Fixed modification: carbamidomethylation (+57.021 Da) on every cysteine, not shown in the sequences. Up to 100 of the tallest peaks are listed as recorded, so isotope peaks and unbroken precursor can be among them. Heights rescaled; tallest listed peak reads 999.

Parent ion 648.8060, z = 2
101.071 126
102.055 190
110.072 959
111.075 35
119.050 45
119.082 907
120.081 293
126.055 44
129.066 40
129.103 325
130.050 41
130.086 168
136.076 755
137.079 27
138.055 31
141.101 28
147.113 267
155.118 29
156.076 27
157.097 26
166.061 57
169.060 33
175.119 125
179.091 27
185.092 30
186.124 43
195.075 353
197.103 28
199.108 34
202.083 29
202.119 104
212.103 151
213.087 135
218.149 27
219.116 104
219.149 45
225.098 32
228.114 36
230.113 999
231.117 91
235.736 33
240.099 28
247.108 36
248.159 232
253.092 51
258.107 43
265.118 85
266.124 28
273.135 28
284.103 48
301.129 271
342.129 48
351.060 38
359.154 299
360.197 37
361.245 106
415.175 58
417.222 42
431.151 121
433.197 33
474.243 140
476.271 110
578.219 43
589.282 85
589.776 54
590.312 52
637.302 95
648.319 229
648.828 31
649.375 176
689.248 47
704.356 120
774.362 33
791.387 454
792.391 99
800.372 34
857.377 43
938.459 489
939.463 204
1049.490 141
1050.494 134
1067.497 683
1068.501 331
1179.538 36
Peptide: TQEFSNNDITK
How sure: secure
Mods: none | Chemical formula: C54H85N15O22 | Calculated monoisotopic mass: 1295.5994 Da | Share of listed intensity explained: 54% | Bond coverage: 9 of 10 | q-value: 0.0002 | Order not shown by the fragments: T1-Q2
Interpreted peaks: y1 147.113; y2 248.159; y3 361.245; y4 476.271; y5 590.312; y6 704.356; y7 791.387; y8 938.459; y9 1067.497; b2 230.113; b3 359.154; y1-H2O 129.103; y1-NH3 130.086; y7-NH3 774.362; y9-H2O 1049.490; y10-H2O^2+ 589.282; b2-H2O 212.103; b2-NH3 213.087; b3-NH3 342.129; a2 202.119; int SN 202.083; int QE-H2O 240.099; int QE 258.107; int SNND 431.151; Q immonium 101.071; E immonium 102.055; F immonium 120.081; b2 M+1 231.117; y7 M+1 792.391; y8 M+1 939.463; y9-H2O M+1 1050.494; y9 M+1 1068.501

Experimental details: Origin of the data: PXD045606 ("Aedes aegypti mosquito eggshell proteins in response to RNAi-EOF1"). The sample was obtained from Aedes aegypti aegypti. Sample details: material: eggshell from mature ovarian follicles; extract: 6 M guanidine hydrochloride extraction, gel band; time: 4 days after blood meal. enzyme=trypsin. Instrument: Q Exactive Plus.